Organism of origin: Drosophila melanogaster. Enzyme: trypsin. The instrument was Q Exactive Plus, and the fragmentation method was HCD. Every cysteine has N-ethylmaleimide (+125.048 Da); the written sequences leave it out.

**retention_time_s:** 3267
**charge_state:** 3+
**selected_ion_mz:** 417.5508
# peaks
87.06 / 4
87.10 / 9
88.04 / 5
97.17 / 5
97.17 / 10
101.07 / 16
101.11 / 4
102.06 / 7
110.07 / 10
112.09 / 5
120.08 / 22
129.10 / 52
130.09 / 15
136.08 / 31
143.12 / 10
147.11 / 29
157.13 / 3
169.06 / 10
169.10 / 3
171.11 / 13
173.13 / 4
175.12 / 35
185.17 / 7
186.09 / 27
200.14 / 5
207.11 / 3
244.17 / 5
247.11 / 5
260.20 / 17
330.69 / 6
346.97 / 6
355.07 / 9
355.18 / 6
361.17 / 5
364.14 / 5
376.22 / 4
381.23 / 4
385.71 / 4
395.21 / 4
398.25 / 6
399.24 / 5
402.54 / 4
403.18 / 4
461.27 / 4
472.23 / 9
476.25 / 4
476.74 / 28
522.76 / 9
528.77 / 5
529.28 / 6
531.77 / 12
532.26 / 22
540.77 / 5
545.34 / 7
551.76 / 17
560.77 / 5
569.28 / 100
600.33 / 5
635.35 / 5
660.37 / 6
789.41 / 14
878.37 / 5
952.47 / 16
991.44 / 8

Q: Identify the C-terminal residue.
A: Lysine (K)

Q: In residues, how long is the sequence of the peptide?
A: 10 residues.

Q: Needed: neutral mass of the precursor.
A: The calculation (m/z − 1.00728) × 3 returns 1249.631 Da.

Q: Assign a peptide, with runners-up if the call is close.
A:
#1 LGQYEDRELK	0.99

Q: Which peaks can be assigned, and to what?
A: y9(2+) at 569.28, y1-18 at 129.10, Y immonium at 136.08, y1 at 147.11, y7(2+) at 476.74, internal-GQ at 186.09, y8-17(2+) at 532.26, y2 at 260.20, y7 at 952.47, Q immonium at 101.07, y1-17 at 130.09, y6 at 789.41, b2 at 171.11, y8-18(2+) at 531.77, a2 at 143.12, b8 at 991.44, E immonium at 102.06, y4 at 545.34, y5(2+) at 330.69, y5 at 660.37, internal-REL at 399.24, R-17 immonium at 112.09, y8(2+) at 540.77, y9-17(2+) at 560.77, D immonium at 88.04, y6(2+) at 395.21, internal-REL-18 at 381.23, K immonium at 101.11

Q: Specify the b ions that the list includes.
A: b2 and b8.